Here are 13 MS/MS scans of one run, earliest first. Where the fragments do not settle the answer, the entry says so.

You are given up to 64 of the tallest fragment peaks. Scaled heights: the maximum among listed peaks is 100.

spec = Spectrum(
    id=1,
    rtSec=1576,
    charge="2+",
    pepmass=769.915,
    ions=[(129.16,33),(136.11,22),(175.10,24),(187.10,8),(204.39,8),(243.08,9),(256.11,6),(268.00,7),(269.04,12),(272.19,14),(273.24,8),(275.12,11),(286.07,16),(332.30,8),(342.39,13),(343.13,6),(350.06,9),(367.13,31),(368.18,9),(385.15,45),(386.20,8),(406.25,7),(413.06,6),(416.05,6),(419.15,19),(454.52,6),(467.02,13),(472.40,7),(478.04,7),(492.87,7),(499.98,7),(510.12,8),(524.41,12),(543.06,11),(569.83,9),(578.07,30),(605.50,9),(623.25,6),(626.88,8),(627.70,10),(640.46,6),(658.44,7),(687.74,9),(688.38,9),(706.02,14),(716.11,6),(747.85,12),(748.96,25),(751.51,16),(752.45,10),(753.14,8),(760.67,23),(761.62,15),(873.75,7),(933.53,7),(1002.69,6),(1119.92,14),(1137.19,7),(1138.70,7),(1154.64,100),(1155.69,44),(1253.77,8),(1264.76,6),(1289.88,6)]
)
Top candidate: no reliable match

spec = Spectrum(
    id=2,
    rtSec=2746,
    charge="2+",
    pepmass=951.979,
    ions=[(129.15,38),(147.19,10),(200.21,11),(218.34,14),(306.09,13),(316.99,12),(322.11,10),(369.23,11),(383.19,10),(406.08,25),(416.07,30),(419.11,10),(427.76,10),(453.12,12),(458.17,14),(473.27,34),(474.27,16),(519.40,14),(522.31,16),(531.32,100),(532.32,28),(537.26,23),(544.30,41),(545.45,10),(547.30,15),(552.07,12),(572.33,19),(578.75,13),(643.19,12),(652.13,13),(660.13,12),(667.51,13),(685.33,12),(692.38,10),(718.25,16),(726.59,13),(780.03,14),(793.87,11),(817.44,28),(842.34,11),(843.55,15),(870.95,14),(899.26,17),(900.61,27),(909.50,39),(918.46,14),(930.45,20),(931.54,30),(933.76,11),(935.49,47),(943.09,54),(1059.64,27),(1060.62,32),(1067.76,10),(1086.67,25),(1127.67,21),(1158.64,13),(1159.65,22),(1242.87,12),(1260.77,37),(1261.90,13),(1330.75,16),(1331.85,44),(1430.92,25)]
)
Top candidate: not identified

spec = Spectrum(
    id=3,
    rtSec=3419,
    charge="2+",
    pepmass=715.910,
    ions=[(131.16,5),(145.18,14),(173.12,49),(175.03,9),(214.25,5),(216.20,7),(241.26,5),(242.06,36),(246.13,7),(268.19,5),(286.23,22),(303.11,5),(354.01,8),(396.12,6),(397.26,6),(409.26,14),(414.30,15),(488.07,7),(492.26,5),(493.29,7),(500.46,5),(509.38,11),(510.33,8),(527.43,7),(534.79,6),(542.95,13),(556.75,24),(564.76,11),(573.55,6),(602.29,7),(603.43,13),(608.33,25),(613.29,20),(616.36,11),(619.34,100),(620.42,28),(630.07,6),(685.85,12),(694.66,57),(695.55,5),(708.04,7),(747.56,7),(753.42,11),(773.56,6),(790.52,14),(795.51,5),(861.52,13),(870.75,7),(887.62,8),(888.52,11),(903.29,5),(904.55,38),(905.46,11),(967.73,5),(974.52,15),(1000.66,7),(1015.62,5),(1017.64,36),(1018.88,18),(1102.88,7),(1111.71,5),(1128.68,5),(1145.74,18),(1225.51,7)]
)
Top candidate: TALQLNK(carb)PIYAR
Match probability: 0.90
Other possibilities: none close
Fragment assignments:
ion	m/z
y1	175.03
y2	246.13
y3	409.26
y5	619.34
y6	790.52
y7	904.55
y8	1017.64
y9	1145.74
y9++	573.55
y10++	630.07
b2	173.12
b3	286.23
b4	414.30
b5	527.43
y5-NH3	602.29
y6-NH3	773.56
y8-NH3	1000.66
y9-NH3	1128.68
b3-H2O	268.19
b4-NH3	397.26
b5-H2O	509.38
b7-NH3	795.51
a2	145.18
y5 isotope	620.42
y7 isotope	905.46

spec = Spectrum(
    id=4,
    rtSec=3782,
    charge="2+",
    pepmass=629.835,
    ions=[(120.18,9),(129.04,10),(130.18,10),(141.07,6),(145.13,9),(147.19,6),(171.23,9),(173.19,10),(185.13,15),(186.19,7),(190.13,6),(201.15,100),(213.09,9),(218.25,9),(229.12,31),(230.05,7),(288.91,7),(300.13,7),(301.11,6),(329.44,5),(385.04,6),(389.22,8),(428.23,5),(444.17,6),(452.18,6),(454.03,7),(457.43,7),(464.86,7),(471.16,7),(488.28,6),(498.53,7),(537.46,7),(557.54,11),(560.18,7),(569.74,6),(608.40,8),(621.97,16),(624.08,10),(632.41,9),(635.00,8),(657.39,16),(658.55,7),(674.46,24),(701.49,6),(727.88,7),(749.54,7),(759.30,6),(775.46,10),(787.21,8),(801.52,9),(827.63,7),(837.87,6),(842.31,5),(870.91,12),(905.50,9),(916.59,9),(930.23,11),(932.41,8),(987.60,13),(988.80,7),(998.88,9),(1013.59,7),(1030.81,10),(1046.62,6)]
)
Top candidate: DIADGLGLDK(carb)AK
Match probability: 0.90
Other possibilities: none close
Fragment assignments:
ion	m/z
y1	147.19
y2	218.25
y3	389.22
y6	674.46
y10	1030.81
b2	229.12
b3	300.13
y1-H2O	129.04
y1-NH3	130.18
y6-NH3	657.39
y8-NH3	827.63
a2	201.15
a5	444.17
y6-NH3 isotope	658.55

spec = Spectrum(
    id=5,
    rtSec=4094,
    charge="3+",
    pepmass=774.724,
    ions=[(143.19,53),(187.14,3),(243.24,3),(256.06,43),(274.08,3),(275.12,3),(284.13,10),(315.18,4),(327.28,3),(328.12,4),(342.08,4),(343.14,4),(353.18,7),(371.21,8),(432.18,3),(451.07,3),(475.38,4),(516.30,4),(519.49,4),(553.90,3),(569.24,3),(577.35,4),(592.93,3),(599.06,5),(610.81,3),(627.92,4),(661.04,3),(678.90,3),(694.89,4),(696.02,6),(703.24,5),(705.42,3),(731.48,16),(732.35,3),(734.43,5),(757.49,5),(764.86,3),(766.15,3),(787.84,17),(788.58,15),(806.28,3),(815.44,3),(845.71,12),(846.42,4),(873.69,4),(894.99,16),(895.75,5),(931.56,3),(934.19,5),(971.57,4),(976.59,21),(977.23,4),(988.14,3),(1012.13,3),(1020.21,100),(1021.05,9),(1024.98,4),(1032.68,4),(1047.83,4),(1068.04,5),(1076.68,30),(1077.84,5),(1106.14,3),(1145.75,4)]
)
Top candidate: (cam)-ILSYVDIGRQEGAEC(cam)LTGGAR
Match probability: 0.85
Other possibilities: none close
Fragment assignments:
ion	m/z
y7	734.43
y14++	731.48
y15++	787.84
y16++	845.71
y17++	894.99
y18++	976.59
y19++	1020.21
y20++	1076.68
b2	284.13
b3	371.21
b16++	931.56
b3-H2O	353.18
b4-H2O	516.30
a1	143.19
a2	256.06

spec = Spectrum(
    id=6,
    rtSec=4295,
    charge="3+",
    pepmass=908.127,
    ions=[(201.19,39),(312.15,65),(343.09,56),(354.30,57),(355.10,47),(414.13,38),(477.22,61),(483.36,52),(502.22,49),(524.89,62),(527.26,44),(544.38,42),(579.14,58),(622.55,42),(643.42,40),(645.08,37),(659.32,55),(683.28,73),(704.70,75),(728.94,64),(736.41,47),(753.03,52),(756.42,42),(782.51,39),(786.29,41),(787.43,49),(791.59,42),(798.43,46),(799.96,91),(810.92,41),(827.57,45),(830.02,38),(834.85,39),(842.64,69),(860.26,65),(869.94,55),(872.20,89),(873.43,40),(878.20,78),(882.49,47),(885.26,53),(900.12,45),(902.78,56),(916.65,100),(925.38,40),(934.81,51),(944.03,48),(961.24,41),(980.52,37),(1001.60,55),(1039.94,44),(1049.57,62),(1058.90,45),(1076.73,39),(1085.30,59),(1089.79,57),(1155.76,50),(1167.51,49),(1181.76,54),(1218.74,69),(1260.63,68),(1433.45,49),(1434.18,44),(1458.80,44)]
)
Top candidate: none found

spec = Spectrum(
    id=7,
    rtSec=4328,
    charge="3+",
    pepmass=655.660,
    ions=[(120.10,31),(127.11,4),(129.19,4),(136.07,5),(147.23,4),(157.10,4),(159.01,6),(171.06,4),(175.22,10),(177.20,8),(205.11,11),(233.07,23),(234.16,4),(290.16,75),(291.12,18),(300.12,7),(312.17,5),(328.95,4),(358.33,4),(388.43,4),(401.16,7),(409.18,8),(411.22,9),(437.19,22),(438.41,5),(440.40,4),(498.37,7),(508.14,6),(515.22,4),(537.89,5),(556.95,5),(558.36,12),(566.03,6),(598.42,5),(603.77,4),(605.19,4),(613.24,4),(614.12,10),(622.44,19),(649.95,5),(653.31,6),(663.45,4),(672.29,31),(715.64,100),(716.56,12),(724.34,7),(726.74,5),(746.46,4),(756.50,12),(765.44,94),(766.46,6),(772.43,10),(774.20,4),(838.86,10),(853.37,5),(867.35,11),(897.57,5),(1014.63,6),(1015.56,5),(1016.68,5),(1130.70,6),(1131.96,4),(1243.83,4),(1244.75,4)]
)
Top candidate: (fo)-GFGFVSVNDGGKDVFVHR
Match probability: 0.85
Other possibilities: none close
Fragment assignments:
ion	m/z
y1	175.22
y2	312.17
y3	411.22
y4	558.36
y6	772.43
y9	1014.63
y11++	622.44
y12++	672.29
y13++	715.64
y15++	838.86
y16++	867.35
b2	233.07
b3	290.16
b4	437.19
a2	205.11
a4	409.18
imm(F)	120.10
y9 isotope	1015.56

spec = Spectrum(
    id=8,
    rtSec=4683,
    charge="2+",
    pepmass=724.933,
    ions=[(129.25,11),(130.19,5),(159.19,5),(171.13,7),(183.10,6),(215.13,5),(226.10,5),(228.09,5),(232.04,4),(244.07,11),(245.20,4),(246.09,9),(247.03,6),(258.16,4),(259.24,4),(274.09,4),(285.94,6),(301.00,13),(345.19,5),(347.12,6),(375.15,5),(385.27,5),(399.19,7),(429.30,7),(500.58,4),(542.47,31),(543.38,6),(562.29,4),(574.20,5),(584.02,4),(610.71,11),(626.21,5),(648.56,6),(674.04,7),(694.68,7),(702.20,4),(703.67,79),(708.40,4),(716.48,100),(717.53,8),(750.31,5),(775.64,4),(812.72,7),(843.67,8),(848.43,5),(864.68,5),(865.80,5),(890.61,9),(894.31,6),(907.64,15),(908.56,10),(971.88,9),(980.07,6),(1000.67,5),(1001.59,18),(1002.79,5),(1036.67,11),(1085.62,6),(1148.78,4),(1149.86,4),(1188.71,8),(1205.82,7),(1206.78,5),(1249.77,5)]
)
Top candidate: (carb)-RPIGILVDLQGPK
Match probability: 0.80
Other possibilities: none close
Fragment assignments:
ion	m/z
y2	244.07
y3	301.00
y4	429.30
y5	542.47
y12	1249.77
b8	907.64
b10	1148.78
b11	1205.82
y1-H2O	129.25
b5-H2O	562.29
b7-NH3	775.64
b8-NH3	890.61
b11-NH3	1188.71
y5 isotope	543.38
b8 isotope	908.56
b11 isotope	1206.78

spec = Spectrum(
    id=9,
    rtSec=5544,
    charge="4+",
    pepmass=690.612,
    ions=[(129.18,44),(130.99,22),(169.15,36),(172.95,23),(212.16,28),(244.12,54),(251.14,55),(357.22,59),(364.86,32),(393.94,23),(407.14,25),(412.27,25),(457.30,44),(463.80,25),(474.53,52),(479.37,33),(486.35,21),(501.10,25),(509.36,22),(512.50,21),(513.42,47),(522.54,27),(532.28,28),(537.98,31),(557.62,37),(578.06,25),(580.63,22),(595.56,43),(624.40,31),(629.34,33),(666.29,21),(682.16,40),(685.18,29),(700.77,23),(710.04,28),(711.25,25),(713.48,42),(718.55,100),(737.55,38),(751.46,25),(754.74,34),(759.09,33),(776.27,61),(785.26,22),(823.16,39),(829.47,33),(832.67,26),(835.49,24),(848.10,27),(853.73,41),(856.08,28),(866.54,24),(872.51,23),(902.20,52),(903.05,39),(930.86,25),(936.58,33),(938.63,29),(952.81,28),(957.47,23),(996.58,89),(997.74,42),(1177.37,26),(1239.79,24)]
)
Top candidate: KTPSGQWATPATLLEELAQAGHDLPK
Match probability: 0.90
Other possibilities: none close
Fragment assignments:
ion	m/z
y2	244.12
y3	357.22
y6	666.29
y7	737.55
y9	936.58
y13+++	474.53
y16++	853.73
y17++	902.20
y18++	952.81
b7	785.26
b9	957.47
b9++	479.37
b16++	856.08
y1-H2O	129.18
b2-H2O	212.16

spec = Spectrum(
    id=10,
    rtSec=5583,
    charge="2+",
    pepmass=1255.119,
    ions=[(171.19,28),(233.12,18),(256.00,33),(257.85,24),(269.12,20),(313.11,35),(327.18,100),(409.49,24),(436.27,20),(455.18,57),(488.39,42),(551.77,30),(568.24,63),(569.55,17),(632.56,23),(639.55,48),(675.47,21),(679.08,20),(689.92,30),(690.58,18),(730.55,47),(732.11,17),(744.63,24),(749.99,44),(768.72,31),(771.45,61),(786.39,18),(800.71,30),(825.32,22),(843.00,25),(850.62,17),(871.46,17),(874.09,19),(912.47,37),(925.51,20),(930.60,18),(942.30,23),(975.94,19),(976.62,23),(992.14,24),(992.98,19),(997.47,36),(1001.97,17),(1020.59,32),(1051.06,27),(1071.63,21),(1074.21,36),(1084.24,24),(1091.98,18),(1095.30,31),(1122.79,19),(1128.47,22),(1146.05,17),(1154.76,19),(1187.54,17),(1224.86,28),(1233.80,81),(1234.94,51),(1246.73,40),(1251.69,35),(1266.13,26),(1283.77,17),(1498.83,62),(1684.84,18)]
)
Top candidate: (carb)-VLAQLAEAGDPTNDATKPWPESR
Match probability: 0.40
Other possibilities: none close
Fragment assignments:
ion	m/z
y4	488.39
y6	771.45
y9	1071.63
y13	1498.83
y13++	749.99
y16++	871.46
b2	256.00
b3	327.18
b4	455.18
b5	568.24
b6	639.55
b7	768.72

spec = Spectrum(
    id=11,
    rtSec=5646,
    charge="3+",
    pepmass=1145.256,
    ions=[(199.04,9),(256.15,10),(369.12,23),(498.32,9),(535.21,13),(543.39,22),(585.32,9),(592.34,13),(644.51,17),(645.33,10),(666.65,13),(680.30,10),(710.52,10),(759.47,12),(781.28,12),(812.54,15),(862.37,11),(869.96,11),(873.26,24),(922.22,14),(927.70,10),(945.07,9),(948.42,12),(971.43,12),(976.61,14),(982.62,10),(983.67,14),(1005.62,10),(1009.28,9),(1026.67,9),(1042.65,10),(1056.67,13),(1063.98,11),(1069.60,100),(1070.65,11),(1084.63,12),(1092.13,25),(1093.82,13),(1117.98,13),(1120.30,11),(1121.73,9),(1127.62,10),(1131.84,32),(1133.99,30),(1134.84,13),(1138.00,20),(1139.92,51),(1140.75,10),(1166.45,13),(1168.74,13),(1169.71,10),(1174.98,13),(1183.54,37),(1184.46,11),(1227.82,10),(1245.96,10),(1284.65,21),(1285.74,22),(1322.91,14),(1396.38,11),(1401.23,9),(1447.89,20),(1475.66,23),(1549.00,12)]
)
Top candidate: (carb)-VILESVKDKLPGSVFTETYTNPVNDTPEAAR
Match probability: 0.70
Other possibilities: none close
Fragment assignments:
ion	m/z
y5	543.39
y6	644.51
y7	759.47
y8	873.26
y10	1069.60
y11	1183.54
y11++	592.34
y12	1284.65
y13	1447.89
y14	1549.00
y19++	1056.67
y21++	1133.99
b2	256.15
b3	369.12
b4	498.32
b5	585.32
b7	812.54
b8	927.70
b10	1168.74
b12	1322.91
y10 isotope	1070.65
b10 isotope	1169.71
y11 isotope	1184.46

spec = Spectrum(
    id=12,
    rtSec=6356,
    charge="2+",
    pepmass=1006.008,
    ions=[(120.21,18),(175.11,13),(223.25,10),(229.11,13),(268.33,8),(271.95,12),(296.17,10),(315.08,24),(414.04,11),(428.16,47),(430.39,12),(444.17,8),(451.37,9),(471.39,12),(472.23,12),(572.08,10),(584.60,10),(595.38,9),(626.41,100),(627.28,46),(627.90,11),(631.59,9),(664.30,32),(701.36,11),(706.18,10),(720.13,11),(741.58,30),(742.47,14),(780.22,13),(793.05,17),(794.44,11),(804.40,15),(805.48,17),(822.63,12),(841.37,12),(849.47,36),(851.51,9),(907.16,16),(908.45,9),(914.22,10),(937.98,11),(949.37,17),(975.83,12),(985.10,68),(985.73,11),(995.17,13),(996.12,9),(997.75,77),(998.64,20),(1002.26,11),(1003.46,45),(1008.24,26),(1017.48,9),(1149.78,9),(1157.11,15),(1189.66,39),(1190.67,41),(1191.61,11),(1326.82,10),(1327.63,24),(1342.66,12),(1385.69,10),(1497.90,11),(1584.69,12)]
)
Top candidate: (carb)-GVDLSGLHWFDDPVALAR
Match probability: 0.80
Other possibilities: none close
Fragment assignments:
ion	m/z
y1	175.11
y4	430.39
y6	626.41
y7	741.58
y9	1003.46
y10	1189.66
y10++	595.38
y11	1326.82
y11++	664.30
b3	315.08
b4	428.16
b6	572.08
b12	1385.69
y2-NH3	229.11
b8-H2O	804.40
a8	794.44
imm(F)	120.21
y6 isotope	627.28
y7 isotope	742.47

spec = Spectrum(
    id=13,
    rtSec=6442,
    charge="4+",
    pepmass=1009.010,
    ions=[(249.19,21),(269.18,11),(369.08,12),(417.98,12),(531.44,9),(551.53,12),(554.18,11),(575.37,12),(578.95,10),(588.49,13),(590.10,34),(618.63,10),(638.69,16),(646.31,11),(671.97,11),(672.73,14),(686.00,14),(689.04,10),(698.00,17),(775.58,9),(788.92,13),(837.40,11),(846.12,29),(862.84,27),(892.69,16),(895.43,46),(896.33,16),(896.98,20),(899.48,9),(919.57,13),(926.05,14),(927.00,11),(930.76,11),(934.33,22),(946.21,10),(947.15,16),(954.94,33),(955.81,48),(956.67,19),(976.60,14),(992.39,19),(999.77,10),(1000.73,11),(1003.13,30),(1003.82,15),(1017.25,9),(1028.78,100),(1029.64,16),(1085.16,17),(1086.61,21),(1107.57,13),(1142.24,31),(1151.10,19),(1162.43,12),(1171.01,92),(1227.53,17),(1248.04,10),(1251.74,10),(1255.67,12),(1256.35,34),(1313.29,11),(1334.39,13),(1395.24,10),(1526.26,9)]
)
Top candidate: YIGAGLAC(cam)LGM(ox)AGASIGLGNLFGQFYAGALRNPSAADSQR picked at isotope +1
Match probability: 0.65
Other possibilities: YIGAGLAC(cam)LGM(ox)AGASIGLGNLFGQFYAGALRN(deam)PSAADSQR (0.10); YIGAGLAC(cam)LGM(ox)AGASIGLGN(deam)LFGQFYAGALRNPSAADSQR (0.10)
The extra dalton could be deamidation or an isotope peak.
Fragment assignments (best match):
ion	m/z
y10++	551.53
y13++	671.97
y15++	788.92
y18++	954.94
y19++	1028.78
y20++	1085.16
y21++	1142.24
y22++	1171.01
y24++	1255.67
y28+++	947.15
b6	575.37
b7	646.31
b9	919.57
b10	976.60
b13	1251.74
a2	249.19

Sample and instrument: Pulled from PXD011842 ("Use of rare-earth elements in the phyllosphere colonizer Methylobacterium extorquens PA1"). Sample organism: Methylorubrum extorquens PA1. Sample conditions: strain: PA1; material: bacterial cells. Digestion of the proteins employed trypsin. Run on Orbitrap Fusion, fragmented with HCD. Fragment masses are of low resolution, good to about 0.5 m/z.